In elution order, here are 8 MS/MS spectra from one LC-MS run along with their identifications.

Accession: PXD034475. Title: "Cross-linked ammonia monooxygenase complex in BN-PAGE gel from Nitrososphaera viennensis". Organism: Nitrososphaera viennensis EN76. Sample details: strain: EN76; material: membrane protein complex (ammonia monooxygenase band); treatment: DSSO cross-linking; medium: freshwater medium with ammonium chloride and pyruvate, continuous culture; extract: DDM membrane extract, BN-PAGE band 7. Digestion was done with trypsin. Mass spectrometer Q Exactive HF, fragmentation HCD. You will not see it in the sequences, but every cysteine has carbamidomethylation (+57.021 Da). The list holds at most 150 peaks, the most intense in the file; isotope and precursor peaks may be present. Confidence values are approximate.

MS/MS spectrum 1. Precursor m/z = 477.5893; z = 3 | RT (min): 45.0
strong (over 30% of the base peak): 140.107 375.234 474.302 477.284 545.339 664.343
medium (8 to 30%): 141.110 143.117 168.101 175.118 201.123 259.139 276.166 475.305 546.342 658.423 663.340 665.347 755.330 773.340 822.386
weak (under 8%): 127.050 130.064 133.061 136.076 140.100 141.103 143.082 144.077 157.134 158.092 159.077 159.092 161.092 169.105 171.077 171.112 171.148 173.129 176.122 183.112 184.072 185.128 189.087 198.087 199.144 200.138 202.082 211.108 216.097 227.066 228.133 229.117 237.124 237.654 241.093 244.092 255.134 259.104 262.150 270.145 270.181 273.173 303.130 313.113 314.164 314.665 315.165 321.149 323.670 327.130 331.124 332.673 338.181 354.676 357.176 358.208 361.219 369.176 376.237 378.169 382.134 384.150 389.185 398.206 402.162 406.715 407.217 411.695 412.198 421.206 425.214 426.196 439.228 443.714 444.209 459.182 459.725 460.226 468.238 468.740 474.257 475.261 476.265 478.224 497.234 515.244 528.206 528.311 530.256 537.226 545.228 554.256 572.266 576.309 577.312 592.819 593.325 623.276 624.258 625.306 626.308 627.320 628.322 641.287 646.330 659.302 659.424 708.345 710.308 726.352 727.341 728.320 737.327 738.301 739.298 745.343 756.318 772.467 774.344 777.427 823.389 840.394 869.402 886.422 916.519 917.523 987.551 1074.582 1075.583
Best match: IDQSAGSNIAVVTR, 0.99
Share of listed intensity explained: 57%
Protein's organism: Nitrososphaera viennensis
Measured neutral mass: 1429.746 Da
Order taken from the database: I1-D2
Matched peaks:
143.117	internal AV-CO
157.134	internal IA-CO
158.092	y1-NH3
159.077	internal SA
171.112	internal AV
171.148	internal VV-CO
175.118	y1
176.122	y1 iso1
184.072	internal SN-H2O
185.128	internal IA
198.087	internal QS-H2O
199.144	internal VV
200.138	internal NI-CO
201.123	a2
202.082	internal SN
211.108	b2-H2O
216.097	internal QS
228.133	internal NI
229.117	b2
237.654	y4++
241.093	internal GSN-H2O
244.092	internal DQ
259.104	internal GSN
259.139	y2-NH3
270.181	internal AVV
273.173	y5++
276.166	y2
303.130	internal SAGS
313.113	internal DQS-H2O
315.165	internal SNI
331.124	internal DQS
357.176	b3
358.208	y3-NH3
375.234	y3
376.237	y3 iso1
402.162	internal DQSA
426.196	b4-H2O
444.209	b4
474.302	y4
475.305	y4 iso1
497.234	b5-H2O
515.244	b5
528.311	y5-NH3
545.339	y5
546.342	y5 iso1
554.256	b6-H2O
572.266	b6
592.819	y12-H2O++
593.325	y12-H2O++ iso1
641.287	b7-H2O
658.423	y6
659.302	b7
659.424	y6 iso1
745.343	a8
755.330	b8-H2O
756.318	b8-NH3
772.467	y7
773.340	b8
774.344	b8 iso1
869.402	b9-NH3
886.422	b9
916.519	y9
917.523	y9 iso1
987.551	y10
1074.582	y11
1075.583	y11 iso1

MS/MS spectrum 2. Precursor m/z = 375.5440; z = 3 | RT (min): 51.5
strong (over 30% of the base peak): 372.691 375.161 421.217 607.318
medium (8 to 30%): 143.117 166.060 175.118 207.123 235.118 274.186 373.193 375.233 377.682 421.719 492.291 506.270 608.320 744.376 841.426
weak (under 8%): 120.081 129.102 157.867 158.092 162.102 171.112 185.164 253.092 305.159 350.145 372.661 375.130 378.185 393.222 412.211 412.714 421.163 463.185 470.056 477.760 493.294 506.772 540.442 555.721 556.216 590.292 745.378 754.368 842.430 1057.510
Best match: LGIPHDVAFR, 0.99
Share of listed intensity explained: 69%
Protein's organism: Nitrososphaera viennensis
Measured neutral mass: 1123.610 Da
Order taken from the database: A8-F9
Matched peaks:
120.081	immonium F
143.117	a2
158.092	y1-NH3
171.112	b2
175.118	y1
207.123	internal PH-CO
235.118	internal PH
253.092	internal HD
305.159	y2-NH3
350.145	internal PHD
372.691	y6++
373.193	y6++ iso1
393.222	y3
412.211	y7-H2O++
412.714	y7-H2O++ iso1
421.217	y7++
421.719	y7++ iso1
477.760	y8++
492.291	y4
493.294	y4 iso1
506.270	y9++
506.772	y9++ iso1
590.292	y5-NH3
607.318	y5
608.320	y5 iso1
744.376	y6
745.378	y6 iso1
841.426	y7
842.430	y7 iso1

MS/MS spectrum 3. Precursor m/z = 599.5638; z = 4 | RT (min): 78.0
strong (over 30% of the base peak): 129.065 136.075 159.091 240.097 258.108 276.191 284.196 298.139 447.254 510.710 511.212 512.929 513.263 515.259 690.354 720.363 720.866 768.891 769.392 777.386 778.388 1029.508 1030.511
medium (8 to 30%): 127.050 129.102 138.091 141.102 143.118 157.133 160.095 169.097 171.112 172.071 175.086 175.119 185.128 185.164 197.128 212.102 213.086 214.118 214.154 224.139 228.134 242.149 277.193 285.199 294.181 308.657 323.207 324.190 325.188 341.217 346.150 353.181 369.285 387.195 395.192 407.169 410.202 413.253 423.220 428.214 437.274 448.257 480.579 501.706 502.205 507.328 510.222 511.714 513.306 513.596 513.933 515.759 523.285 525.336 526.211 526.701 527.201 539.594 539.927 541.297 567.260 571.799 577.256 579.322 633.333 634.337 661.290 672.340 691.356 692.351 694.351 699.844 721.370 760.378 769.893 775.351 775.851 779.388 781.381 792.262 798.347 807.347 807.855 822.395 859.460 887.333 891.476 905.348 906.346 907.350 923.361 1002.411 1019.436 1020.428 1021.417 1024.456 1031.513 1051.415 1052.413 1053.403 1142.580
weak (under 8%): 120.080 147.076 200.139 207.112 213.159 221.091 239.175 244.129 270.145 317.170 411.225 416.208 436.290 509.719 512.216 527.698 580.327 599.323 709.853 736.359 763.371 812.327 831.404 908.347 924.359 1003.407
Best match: QIVLAYGNPPAEIPTHDFGSLR, 0.90
Share of listed intensity explained: 40%
Protein's organism: Nitrososphaera viennensis
Measured neutral mass: 2394.226 Da
Order taken from the database: Q1-I2, L4-A5, Y6-N8, P10-E12, P14-T15, F18-L21
Matched peaks:
120.080	immonium F
136.075	immonium Y
175.119	y1
214.154	a2
224.139	b2-H2O
242.149	b2
284.196	internal VLA
285.199	internal VLA iso1
298.139	internal PAE
323.207	b3-H2O
324.190	b3-NH3
341.217	b3
395.192	internal PPAE
411.225	internal PAEI
416.208	y7++
436.290	b4-H2O
437.274	b4-NH3
480.579	y13+++
507.328	b5-H2O
512.929	y14+++
513.263	y14+++ iso1
513.596	y14+++ iso2
513.933	y14+++ iso3
515.259	y9++
515.759	y9++ iso1
525.336	b5
571.799	y10++
579.322	y5
580.327	y5 iso1
694.351	y6
720.363	y13++
720.866	y13++ iso1
721.370	y13++ iso2
760.378	y14-NH3++
768.891	y14++
769.392	y14++ iso1
769.893	y14++ iso2
831.404	y7
859.460	b8
1029.508	y9
1030.511	y9 iso1
1031.513	y9 iso2
1142.580	y10

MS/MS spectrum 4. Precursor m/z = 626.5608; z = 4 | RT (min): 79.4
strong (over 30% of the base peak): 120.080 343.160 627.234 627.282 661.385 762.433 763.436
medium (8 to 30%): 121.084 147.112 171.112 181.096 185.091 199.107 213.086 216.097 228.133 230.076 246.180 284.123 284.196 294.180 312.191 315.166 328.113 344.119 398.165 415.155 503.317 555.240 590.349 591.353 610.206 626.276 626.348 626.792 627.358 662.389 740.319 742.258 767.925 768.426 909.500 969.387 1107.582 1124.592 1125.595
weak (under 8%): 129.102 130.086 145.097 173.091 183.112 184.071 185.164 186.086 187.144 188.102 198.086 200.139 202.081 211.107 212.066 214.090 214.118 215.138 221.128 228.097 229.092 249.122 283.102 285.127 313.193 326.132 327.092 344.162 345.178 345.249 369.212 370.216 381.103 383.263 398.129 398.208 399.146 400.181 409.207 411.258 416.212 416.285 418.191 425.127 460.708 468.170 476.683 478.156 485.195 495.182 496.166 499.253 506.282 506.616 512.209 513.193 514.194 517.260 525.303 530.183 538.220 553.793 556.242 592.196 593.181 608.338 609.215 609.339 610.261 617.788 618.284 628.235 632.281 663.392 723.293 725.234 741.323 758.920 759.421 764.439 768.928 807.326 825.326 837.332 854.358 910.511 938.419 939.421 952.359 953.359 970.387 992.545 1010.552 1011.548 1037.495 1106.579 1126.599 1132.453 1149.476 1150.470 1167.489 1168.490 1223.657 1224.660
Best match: INDPDANNDPTLVNTFTASSAVVK, 0.99
Share of listed intensity explained: 75%
Protein's organism: Nitrososphaera viennensis
Measured neutral mass: 2502.214 Da
Order taken from the database: I1-N2, P4-D5, A6-N7, P10-T11
Matched peaks:
120.080	immonium F
121.084	immonium F iso1
129.102	y1-H2O
130.086	y1-NH3
145.097	internal TA-CO
147.112	y1
171.112	internal AV
173.091	internal TA
181.096	internal PT-H2O
185.091	internal DP-CO
186.086	internal AN
187.144	internal TL-CO
188.102	internal NT-CO
198.086	internal NT-H2O
199.107	internal PT
200.139	a2
202.081	internal ND-CO
211.107	b2-NH3
213.086	internal DP
214.090	internal DP iso1
214.118	internal VN
215.138	internal TL
216.097	internal NT
221.128	internal TF-CO
228.133	b2
229.092	internal NN
230.076	internal ND
246.180	y2
249.122	internal TF
284.123	internal PDA
285.127	internal PDA iso1
294.180	internal PTL-H2O
312.191	internal PTL
313.193	internal PTL iso1
315.166	a3
326.132	b3-NH3
328.113	internal DPD
343.160	b3
344.119	internal NND
344.162	b3 iso1
345.178	internal SSAV
345.249	y3
398.165	internal PDAN
411.258	internal PTLV
415.155	internal DANN
416.285	y4
503.317	y5
512.209	internal PDANN
525.303	internal PTLVN
553.793	y11-H2O++
555.240	b5
556.242	b5 iso1
590.349	y6
591.353	y6 iso1
626.348	internal PTLVNT
627.234	internal PDANND
628.235	internal PDANND iso1
661.385	y7
662.389	y7 iso1
663.392	y7 iso2
723.293	b7-NH3
740.319	b7
741.323	b7 iso1
758.920	y15-H2O++
759.421	y15-H2O++ iso1
762.433	y8
763.436	y8 iso1
764.439	y8 iso2
767.925	y15++
768.426	y15++ iso1
768.928	y15++ iso2
837.332	b8-NH3
854.358	b8
909.500	y9
910.511	y9 iso1
952.359	b9-NH3
953.359	b9-NH3 iso1
969.387	b9
970.387	b9 iso1
992.545	y10-H2O
1010.552	y10
1011.548	y10 iso1
1106.579	y11-H2O
1107.582	y11-H2O iso1
1124.592	y11
1125.595	y11 iso1
1126.599	y11 iso2
1149.476	b11-H2O
1150.470	b11-NH3
1167.489	b11
1168.490	b11 iso1
1223.657	y12
1224.660	y12 iso1

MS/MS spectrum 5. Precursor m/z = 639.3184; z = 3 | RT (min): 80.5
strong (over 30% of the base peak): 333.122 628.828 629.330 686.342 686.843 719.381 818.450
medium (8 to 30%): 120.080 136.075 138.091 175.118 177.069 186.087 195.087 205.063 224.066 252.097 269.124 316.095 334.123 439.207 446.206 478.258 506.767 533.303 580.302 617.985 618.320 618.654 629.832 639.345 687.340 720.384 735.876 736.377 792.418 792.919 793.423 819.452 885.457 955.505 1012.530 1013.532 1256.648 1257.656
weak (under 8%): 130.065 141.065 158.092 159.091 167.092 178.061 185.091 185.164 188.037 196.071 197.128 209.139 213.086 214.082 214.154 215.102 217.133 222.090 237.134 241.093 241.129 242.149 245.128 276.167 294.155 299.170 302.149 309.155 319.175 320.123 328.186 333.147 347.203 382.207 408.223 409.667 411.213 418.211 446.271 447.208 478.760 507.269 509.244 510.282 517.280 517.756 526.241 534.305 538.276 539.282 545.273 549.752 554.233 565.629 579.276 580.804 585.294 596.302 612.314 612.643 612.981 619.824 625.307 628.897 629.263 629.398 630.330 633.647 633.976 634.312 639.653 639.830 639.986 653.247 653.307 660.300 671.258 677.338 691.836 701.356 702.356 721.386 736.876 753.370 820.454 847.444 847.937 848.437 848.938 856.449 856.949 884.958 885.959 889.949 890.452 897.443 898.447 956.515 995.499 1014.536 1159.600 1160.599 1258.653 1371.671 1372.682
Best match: M[+15.9949]GQLVDPFGHVWSVATR, 0.99
Share of listed intensity explained: 84%
Protein's organism: Nitrososphaera viennensis
Measured neutral mass: 1914.933 Da
Order taken from the database: none
Matched peaks:
120.080	immonium F
141.065	b2-CH4SO
158.092	y1-NH3
159.091	immonium W
167.092	internal GH-CO
175.118	y1
177.069	a2
185.091	internal DP-CO
186.087	internal GQ
195.087	internal GH
205.063	b2
209.139	internal HV-CO
213.086	internal DP
214.154	internal QL-CO
215.102	internal VD
217.133	internal PF-CO
237.134	internal HV
242.149	internal QL
245.128	internal PF
269.124	b3-CH4SO
276.167	y2
294.155	internal GHV
299.170	internal GQL
302.149	internal PFG
316.095	b3-NH3
328.186	internal LVD
333.122	b3
334.123	b3 iso1
347.203	y3
382.207	b4-CH4SO
418.211	a4
439.207	internal PFGH
446.206	b4
446.271	y4
447.208	b4 iso1
478.258	y8++
478.760	y8++ iso1
506.767	y9++
507.269	y9++ iso1
517.280	a5
533.303	y5
534.305	y5 iso1
538.276	internal PFGHV
539.282	internal PFGHV iso1
545.273	b5
549.752	b10++
580.302	y10++
580.804	y10++ iso1
596.302	b6-CH4SO
617.985	parent-CH4SO+++
618.320	parent-CH4SO+++ iso1
618.654	parent-CH4SO+++ iso2
619.824	y11-H2O++
628.828	y11++
629.330	y11++ iso1
629.832	y11++ iso2
630.330	y11++ iso3
633.647	parent-NH3+++
633.976	parent-NH3+++ iso1
634.312	parent-NH3+++ iso2
660.300	b6
677.338	y12-H2O++
686.342	y12++
686.843	y12++ iso1
687.340	y12++ iso2
719.381	y6
720.384	y6 iso1
721.386	y6 iso2
735.876	y13++
736.377	y13++ iso1
736.876	y13++ iso2
792.418	y14++
792.919	y14++ iso1
793.423	y14++ iso2
818.450	y7
819.452	y7 iso1
820.454	y7 iso2
847.444	y15-H2O++
847.937	y15-NH3++
848.437	y15-NH3++ iso1
848.938	y15-NH3++ iso2
856.449	y15++
856.949	y15++ iso1
884.958	y16++
885.457	y16++ iso1
885.959	y16++ iso2
897.443	b9-CH4SO
898.447	b9-CH4SO iso1
955.505	y8
956.515	y8 iso1
995.499	y9-NH3
1012.530	y9
1013.532	y9 iso1
1014.536	y9 iso2
1159.600	y10
1160.599	y10 iso1
1256.648	y11
1257.656	y11 iso1
1258.653	y11 iso2
1371.671	y12
1372.682	y12 iso1

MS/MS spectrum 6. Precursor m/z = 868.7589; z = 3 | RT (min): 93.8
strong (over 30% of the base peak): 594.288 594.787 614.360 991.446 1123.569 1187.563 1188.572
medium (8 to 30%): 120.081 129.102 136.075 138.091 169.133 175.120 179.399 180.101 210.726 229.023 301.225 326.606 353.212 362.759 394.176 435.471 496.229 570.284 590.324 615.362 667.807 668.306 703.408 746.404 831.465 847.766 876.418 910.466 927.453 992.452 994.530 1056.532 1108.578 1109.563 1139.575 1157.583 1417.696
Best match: IDKFLEYFTIM[+15.9949]PVDM[+15.9949]DPSGVVR, 0.90
Share of listed intensity explained: 70%
Protein's organism: Nitrososphaera viennensis
Measured neutral mass: 2603.255 Da
Order taken from the database: I1-E6, Y7-F8, P12-V13, M15-D16, P17-V21
Matched peaks:
120.081	immonium F
136.075	immonium Y
175.120	y1
496.229	y9++
570.284	b9-H2O++
594.288	y11++
594.787	y11++ iso1
614.360	y6
615.362	y6 iso1
667.807	y12++
668.306	y12++ iso1
746.404	b6
876.418	y8
927.453	y9-CH4SO
991.446	y9
992.452	y9 iso1
1056.532	b8
1123.569	y11-CH4SO
1139.575	b9-H2O
1157.583	b9
1187.563	y11
1188.572	y11 iso1
1417.696	b11

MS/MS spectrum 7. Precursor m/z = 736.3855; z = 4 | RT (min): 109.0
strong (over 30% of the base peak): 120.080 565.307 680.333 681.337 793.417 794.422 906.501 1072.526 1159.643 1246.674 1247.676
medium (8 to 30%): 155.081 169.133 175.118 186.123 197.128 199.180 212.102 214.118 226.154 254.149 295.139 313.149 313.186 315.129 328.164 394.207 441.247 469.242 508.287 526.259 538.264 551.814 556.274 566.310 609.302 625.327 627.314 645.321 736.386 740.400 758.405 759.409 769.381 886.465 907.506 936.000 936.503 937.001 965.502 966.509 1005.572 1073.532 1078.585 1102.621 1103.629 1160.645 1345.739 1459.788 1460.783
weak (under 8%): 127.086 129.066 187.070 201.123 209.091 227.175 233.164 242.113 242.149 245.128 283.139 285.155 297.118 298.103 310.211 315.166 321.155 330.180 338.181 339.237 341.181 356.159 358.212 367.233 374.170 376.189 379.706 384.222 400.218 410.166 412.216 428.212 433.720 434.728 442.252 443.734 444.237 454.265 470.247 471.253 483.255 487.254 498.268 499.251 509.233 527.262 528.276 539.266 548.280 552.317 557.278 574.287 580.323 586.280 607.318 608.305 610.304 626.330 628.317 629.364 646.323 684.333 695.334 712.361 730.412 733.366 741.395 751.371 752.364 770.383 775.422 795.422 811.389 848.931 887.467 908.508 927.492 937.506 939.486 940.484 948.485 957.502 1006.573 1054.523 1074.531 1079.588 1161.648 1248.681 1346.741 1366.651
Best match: EPFLSALQADPGGTVNVSGPVLLDGGLYR, 0.99
Share of listed intensity explained: 79%
Protein's organism: Nitrososphaera viennensis
Measured neutral mass: 2941.513 Da
Order taken from the database: E1-F3, P11-V15, G26-L27
Matched peaks:
120.080	immonium F
127.086	internal PG-CO
155.081	internal PG
169.133	internal PV-CO
175.118	y1
186.123	internal VN-CO
187.070	internal AD
197.128	internal PV
199.180	internal LL-CO
201.123	internal LS
209.091	b2-H2O
212.102	internal PGG
214.118	internal VN
227.175	internal LL
242.113	internal SGP
242.149	internal LQ
245.128	internal PF
254.149	internal GPV
310.211	internal PVL
313.149	internal PGGT
313.186	internal ALQ
315.129	internal QAD
315.166	internal TVN
321.155	y2-NH3
338.181	y2
341.181	internal VSGP
356.159	b3-H2O
358.212	internal PFL
367.233	internal GPVL
374.170	b3
384.222	internal ALQA
400.218	internal SALQ
412.216	internal PGGTV
428.212	internal LQAD
469.242	b4-H2O
470.247	b4-H2O iso1
471.253	b4-H2O iso2
487.254	b4
508.287	y4
526.259	internal PGGTVN
527.262	internal PGGTVN iso1
548.280	y5-NH3
551.814	y10++
552.317	y10++ iso1
556.274	b5-H2O
557.278	b5-H2O iso1
565.307	y5
566.310	y5 iso1
574.287	b5
580.323	y11++
627.314	b6-H2O
628.317	b6-H2O iso1
629.364	internal PFLSAL
645.321	b6
646.323	b6 iso1
680.333	y6
681.337	y6 iso1
730.412	a7
736.386	parent++++
740.400	b7-H2O
758.405	b7
759.409	b7 iso1
793.417	y7
794.422	y7 iso1
795.422	y7 iso2
886.465	b8
887.467	b8 iso1
906.501	y8
907.506	y8 iso1
908.508	y8 iso2
927.492	y19-NH3++
936.000	y19++
936.503	y19++ iso1
937.001	y19++ iso2
937.506	y19++ iso3
939.486	b9-H2O
940.484	b9-H2O iso1
957.502	b9
1005.572	y9
1006.573	y9 iso1
1054.523	b10-H2O
1072.526	b10
1073.532	b10 iso1
1074.531	b10 iso2
1102.621	y10
1103.629	y10 iso1
1159.643	y11
1160.645	y11 iso1
1161.648	y11 iso2
1246.674	y12
1247.676	y12 iso1
1248.681	y12 iso2
1345.739	y13
1346.741	y13 iso1
1366.651	b14-H2O
1459.788	y14
1460.783	y14 iso1

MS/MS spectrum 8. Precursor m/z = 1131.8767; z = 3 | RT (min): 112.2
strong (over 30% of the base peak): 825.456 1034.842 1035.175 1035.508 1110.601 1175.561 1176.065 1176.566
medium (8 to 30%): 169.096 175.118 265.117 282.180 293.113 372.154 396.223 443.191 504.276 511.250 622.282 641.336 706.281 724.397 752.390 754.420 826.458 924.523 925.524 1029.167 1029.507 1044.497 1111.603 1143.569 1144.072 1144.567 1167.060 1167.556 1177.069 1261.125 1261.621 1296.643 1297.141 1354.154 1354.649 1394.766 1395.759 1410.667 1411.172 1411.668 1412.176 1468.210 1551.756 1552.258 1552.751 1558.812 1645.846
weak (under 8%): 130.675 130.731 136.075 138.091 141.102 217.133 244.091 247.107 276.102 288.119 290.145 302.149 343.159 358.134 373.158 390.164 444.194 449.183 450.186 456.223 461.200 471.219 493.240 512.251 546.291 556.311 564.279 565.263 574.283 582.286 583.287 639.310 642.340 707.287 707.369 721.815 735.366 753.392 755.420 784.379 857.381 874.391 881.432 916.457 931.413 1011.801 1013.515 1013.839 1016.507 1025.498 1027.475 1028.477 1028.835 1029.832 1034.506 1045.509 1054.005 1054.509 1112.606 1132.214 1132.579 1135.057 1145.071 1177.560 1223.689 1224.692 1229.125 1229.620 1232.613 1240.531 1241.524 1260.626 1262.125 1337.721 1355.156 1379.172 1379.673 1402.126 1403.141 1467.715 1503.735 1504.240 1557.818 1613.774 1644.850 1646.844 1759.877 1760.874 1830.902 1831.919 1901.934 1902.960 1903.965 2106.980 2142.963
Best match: EYPALNDAGLPFGM[+15.9949]AADSYGNIWVALHTIDR, 0.99
Share of listed intensity explained: 56%
Protein's organism: Nitrososphaera viennensis
Measured neutral mass: 3392.608 Da
Order taken from the database: E1-Y2, N6-A8, P11-M14, T28-I29
Matched peaks:
136.075	immonium Y
175.118	y1
244.091	internal DAG
265.117	a2
276.102	internal GM[+15.9949]A
282.180	internal PAL
290.145	y2
293.113	b2
302.149	internal PFG
343.159	internal LND
358.134	internal NDAG
372.154	b3-H2O
373.158	b3-H2O iso1
390.164	b3
396.223	internal PALN
443.191	b4-H2O
444.194	b4-H2O iso1
449.183	internal PFGM[+15.9949]
450.186	internal PFGM[+15.9949] iso1
461.200	b4
504.276	y4
511.250	internal PALND
512.251	internal PALND iso1
546.291	a5
574.283	b5
582.286	internal PALNDA
583.287	internal PALNDA iso1
641.336	y5
642.340	y5 iso1
754.420	y6
755.420	y6 iso1
825.456	y7
826.458	y7 iso1
874.391	b8
924.523	y8
925.524	y8 iso1
931.413	b9
1016.507	a10
1027.475	b10-NH3
1028.477	b10-NH3 iso1
1034.506	y29+++
1044.497	b10
1045.509	b10 iso1
1110.601	y9
1111.603	y9 iso1
1112.606	y9 iso2
1143.569	y21-CH4SO++
1144.072	y21-CH4SO++ iso1
1144.567	y21-CH4SO++ iso2
1145.071	y21-CH4SO++ iso3
1167.060	y21-NH3++
1167.556	y21-NH3++ iso1
1175.561	y21++
1176.065	y21++ iso1
1176.566	y21++ iso2
1177.069	y21++ iso3
1223.689	y10
1224.692	y10 iso1
1260.626	y23++
1337.721	y11
1394.766	y12
1395.759	y12 iso1
1410.667	y26++
1557.818	y13
1558.812	y13 iso1
1644.850	y14
1645.846	y14 iso1
1646.844	y14 iso2
1759.877	y15
1760.874	y15 iso1
1830.902	y16
1831.919	y16 iso1
1901.934	y17